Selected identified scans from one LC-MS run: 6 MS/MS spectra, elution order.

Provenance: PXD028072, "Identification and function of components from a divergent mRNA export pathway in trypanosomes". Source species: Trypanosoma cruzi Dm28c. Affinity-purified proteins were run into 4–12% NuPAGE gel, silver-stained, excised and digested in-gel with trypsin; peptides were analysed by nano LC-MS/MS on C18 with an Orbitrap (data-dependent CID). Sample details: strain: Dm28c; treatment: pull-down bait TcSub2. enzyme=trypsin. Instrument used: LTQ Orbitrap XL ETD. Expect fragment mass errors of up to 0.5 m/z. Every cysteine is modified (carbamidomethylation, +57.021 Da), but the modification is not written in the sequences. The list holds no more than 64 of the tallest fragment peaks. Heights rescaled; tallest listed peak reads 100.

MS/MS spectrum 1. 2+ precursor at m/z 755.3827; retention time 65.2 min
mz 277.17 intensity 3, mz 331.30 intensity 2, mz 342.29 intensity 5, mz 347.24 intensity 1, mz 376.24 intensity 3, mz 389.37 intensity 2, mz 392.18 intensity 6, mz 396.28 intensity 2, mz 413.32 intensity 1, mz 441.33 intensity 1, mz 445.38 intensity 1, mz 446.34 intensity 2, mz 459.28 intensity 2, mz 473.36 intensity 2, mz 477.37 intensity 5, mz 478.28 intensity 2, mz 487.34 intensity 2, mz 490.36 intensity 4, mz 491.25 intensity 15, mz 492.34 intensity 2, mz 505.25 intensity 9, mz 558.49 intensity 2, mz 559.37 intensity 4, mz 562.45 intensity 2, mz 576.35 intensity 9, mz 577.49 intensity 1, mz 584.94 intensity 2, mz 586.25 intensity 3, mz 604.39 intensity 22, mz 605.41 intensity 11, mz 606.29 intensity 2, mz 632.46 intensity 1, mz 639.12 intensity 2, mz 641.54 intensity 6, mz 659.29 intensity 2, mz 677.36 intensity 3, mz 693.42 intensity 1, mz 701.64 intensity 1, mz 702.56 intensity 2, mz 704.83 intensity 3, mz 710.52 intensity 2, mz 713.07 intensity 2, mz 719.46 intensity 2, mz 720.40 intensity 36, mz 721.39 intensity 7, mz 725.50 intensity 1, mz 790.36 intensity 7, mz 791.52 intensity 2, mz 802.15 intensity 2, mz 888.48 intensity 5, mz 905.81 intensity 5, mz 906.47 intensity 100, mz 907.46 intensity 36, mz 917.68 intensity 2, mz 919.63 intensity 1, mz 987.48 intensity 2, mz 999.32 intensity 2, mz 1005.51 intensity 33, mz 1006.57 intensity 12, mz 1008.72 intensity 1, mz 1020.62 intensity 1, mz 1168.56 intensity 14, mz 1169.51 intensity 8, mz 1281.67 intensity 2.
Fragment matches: 490.36: y4 | 605.41: y5 +D | 720.40: y6 +D | 906.47: y7 +W | 1005.51: y8 +V | 1168.56: y9 +Y | 1281.67: y10 +I | 641.54: y10(2+) | 342.29: b3 +LDI | 505.25: b4 +Y | 604.39: b5 +V | 790.36: b6 +W | 473.36: y4-NH3 | 888.48: y7-H2O | 586.25: b5-H2O | 477.37: a4 | 576.35: a5 | 606.29: y5 13C | 721.39: y6 13C | 791.52: b6 13C | 907.46: y7 13C | 1006.57: y8 13C | 1169.51: y9 13C
Call: LDIYVWDDTTLR
Posterior probability: 0.99
Close rivals: none close

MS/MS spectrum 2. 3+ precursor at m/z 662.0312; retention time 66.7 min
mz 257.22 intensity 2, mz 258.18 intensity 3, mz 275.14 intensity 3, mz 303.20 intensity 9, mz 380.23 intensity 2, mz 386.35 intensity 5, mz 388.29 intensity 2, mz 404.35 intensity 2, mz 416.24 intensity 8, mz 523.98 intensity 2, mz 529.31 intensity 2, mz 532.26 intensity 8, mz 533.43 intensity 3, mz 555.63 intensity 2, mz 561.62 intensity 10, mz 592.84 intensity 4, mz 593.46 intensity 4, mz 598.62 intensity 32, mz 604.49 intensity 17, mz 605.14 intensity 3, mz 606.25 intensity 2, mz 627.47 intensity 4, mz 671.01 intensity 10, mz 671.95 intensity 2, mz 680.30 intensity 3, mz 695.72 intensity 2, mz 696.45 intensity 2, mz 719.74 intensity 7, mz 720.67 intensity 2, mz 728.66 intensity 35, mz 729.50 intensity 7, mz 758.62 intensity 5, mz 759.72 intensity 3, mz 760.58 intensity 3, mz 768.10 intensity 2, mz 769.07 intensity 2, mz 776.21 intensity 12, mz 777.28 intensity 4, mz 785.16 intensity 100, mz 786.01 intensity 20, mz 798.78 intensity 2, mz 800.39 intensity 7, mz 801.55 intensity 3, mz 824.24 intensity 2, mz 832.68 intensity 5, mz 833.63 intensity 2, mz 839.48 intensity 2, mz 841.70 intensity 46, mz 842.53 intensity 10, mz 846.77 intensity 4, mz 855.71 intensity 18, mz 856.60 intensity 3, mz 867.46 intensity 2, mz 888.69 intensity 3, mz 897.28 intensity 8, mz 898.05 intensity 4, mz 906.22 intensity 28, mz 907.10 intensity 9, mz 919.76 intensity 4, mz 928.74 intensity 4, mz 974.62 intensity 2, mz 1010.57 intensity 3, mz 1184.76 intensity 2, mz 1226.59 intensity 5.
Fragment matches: 404.35: y3 +EQK | 532.26: y4 +K | 758.62: y6 +LI | 974.62: y8 +SE | 1184.76: y10 +PL | 592.84: y10(2+) | 671.01: y11(2+) +R | 728.66: y12(2+) +D | 785.16: y13(2+) +I | 841.70: y14(2+) +I | 561.62: y14(3+) | 906.22: y15(2+) +E | 604.49: y15(3+) | 303.20: b2 +(ac)-ME | 416.24: b3 +I | 529.31: b4 +I | 800.39: b6 +DR | 1010.57: b8 +PL | 1226.59: b10 +SE | 855.71: b14(2+) | 257.22: y2-H2O | 627.47: y5-H2O | 776.21: y13-H2O(2+) | 598.62: y15-H2O(3+) | 533.43: y4 13C | 759.72: y6 13C | 801.55: b6 13C
Call: (ac)-MEIIDRPLSELIKEQK
Posterior probability: 0.99
Close rivals: none close

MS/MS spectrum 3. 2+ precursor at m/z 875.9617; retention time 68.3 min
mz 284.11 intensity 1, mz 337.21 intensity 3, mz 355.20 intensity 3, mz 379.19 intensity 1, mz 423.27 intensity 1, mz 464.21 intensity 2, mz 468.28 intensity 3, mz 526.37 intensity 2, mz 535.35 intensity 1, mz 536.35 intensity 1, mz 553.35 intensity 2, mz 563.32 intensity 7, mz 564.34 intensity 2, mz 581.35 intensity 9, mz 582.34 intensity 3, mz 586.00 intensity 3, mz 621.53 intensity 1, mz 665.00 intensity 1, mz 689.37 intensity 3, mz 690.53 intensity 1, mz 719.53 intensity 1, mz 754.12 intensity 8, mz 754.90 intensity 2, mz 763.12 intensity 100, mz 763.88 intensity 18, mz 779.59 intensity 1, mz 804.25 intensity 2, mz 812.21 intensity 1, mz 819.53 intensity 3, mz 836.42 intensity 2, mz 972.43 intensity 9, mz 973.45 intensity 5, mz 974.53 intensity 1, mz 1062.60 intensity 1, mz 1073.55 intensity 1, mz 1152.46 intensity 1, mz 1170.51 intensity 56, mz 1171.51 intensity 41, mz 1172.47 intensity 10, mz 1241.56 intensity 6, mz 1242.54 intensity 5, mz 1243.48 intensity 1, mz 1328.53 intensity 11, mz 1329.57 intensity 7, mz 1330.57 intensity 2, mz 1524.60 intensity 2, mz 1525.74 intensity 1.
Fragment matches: 379.19: y3 +FGR | 689.37: y5 +YF | 972.43: y8 +PAD | 1170.51: y10 +PT | 586.00: y10(2+) | 1241.56: y11 +A | 1328.53: y12 +S | 763.12: y14(2+) +PV | 819.53: y15(2+) +L | 423.27: b4 | 581.35: b6 +SA | 1152.46: y10-H2O | 754.12: y14-H2O(2+) | 563.32: b6-H2O | 553.35: a6 | 582.34: b6 13C | 690.53: y5 13C | 973.45: y8 13C | 1171.51: y10 13C | 1242.54: y11 13C | 1329.57: y12 13C
Call: LLPVSAPTPADYFFGR
Posterior probability: 0.99
Close rivals: none close

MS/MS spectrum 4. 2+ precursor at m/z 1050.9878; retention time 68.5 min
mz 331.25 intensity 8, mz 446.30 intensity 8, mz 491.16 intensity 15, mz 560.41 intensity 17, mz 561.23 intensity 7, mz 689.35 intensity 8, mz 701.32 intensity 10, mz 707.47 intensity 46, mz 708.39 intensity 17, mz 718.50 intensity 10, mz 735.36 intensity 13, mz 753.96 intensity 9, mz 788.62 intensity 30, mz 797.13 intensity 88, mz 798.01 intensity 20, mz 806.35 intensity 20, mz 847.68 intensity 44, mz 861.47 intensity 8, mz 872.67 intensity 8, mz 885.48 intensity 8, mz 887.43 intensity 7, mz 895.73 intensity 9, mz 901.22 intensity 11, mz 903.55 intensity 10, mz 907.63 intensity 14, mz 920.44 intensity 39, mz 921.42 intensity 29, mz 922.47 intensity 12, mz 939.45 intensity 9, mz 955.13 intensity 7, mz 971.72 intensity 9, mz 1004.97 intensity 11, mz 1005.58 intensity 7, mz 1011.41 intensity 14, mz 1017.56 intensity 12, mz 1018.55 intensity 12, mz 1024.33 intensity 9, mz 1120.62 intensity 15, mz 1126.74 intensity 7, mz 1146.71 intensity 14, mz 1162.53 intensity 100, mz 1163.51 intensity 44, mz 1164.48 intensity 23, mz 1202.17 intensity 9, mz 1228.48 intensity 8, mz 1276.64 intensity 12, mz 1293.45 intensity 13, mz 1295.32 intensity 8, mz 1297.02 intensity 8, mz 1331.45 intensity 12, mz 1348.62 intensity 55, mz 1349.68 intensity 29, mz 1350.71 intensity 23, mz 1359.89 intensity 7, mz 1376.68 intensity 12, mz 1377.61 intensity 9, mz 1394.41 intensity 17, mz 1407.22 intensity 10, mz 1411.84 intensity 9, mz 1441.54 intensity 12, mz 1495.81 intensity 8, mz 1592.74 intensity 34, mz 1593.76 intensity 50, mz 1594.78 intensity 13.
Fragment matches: 331.25: y3 +ALK | 446.30: y4 +D | 560.41: y5 +N | 707.47: y6 +F | 806.35: y7 +V | 920.44: y8 +N | 1162.53: y10 +NQ | 1348.62: y11 +W | 1495.81: y12 +F | 1592.74: y13 +P | 797.13: y13(2+) | 847.68: y14(2+) +T | 939.45: b7 | 1295.32: b10 +NQN | 1394.41: b11 +V | 689.35: y6-H2O | 491.16: b4-H2O | 735.36: b6-H2O | 561.23: y5 13C | 708.39: y6 13C | 1163.51: y10 13C | 1349.68: y11 13C
Call: EYDTPFWNQNVFNDALK
Posterior probability: 0.99
Close rivals: none close

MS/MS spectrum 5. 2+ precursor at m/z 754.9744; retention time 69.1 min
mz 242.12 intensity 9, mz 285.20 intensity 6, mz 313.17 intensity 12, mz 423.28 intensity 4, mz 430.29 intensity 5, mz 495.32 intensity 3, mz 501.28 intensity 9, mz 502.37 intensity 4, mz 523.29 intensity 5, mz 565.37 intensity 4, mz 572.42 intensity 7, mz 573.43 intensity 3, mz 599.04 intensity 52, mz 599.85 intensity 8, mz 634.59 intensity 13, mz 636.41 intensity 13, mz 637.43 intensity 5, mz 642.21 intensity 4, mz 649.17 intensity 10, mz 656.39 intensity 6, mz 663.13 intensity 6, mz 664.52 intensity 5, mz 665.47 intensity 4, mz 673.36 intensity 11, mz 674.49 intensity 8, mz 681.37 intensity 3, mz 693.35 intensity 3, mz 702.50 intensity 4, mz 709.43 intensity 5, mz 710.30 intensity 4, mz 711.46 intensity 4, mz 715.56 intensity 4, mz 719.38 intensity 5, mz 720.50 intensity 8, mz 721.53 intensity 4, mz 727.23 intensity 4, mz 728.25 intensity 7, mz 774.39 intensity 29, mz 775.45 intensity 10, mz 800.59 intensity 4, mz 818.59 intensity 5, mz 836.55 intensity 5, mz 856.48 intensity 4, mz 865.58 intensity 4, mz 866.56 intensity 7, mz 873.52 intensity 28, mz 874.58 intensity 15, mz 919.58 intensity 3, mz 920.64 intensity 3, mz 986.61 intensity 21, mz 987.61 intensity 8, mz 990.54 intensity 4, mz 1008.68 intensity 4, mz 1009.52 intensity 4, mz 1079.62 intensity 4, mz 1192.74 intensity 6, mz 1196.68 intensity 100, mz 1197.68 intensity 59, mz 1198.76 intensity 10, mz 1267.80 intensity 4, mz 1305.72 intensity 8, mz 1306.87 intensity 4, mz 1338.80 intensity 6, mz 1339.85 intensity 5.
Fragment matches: 430.29: y4 | 501.28: y5 +A | 572.42: y6 +A | 673.36: y7 +T | 774.39: y8 +T | 873.52: y9 +V | 986.61: y10 +L | 1196.68: y12 +PI | 599.04: y12(2+) | 1267.80: y13 +A | 634.59: y13(2+) | 1338.80: y14 +A | 242.12: b3 +VAA | 313.17: b4 +A | 523.29: b6 +PI | 636.41: b7 +L | 836.55: b9 +VT | 1008.68: b11 +TA | 1079.62: b12 +A | 1192.74: b13 +L | 1305.72: b14 +L | 656.39: y7-NH3 | 856.48: y9-NH3 | 818.59: b9-H2O | 919.58: b10-H2O | 990.54: b11-H2O | 285.20: a4 | 495.32: a6 | 502.37: y5 13C | 573.43: y6 13C | 637.43: b7 13C | 775.45: y8 13C | 874.58: y9 13C | 987.61: y10 13C | 1197.68: y12 13C | 1306.87: b14 13C | 1339.85: y14 13C
Call: VAAAPILVTTAALLGK
Posterior probability: 0.99
Close rivals: none close

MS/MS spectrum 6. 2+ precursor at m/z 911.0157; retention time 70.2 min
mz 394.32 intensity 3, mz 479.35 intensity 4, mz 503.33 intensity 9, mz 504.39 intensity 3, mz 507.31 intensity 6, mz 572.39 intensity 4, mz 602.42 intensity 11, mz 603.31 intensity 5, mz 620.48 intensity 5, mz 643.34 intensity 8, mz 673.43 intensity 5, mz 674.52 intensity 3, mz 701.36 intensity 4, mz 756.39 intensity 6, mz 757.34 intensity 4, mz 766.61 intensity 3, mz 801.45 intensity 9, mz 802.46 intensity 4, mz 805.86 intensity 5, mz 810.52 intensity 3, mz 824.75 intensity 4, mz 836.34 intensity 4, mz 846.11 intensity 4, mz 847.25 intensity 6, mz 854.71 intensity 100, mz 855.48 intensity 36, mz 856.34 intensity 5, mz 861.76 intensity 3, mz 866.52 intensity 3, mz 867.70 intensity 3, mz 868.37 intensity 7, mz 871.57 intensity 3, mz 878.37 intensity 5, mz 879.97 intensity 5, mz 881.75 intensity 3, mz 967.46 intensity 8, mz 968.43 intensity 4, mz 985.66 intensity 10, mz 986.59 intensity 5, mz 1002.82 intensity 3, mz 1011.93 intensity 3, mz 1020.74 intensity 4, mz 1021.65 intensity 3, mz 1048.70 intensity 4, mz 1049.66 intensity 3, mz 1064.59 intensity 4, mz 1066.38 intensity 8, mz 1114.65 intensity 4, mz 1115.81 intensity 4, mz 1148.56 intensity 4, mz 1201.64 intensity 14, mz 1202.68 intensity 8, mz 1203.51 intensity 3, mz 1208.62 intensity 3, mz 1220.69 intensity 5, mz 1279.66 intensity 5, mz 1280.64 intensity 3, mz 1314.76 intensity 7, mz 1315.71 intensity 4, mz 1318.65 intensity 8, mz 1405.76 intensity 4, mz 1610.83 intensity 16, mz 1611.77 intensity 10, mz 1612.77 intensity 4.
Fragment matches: 503.33: y4 | 673.43: y6 +AV | 801.45: y7 +Q | 985.66: y9 +AI | 1114.65: y10 +E | 1201.64: y11 +S | 1314.76: y12 +L | 1610.83: y15 +PAQ | 854.71: y16(2+) +P | 507.31: b5 | 620.48: b6 +L | 836.34: b8 +SE | 1020.74: b10 +AI | 1148.56: b11 +Q | 1318.65: b13 +AV | 479.35: a5 | 602.42: y5 or b6-H2O | 504.39: y4 13C | 802.46: y7 13C | 986.59: y9 13C | 1021.65: b10 13C | 1315.71: y12 13C | 1611.77: y15 13C
Call: IPPAQLSEAIQAVLTNR
Posterior probability: 0.99
Close rivals: none close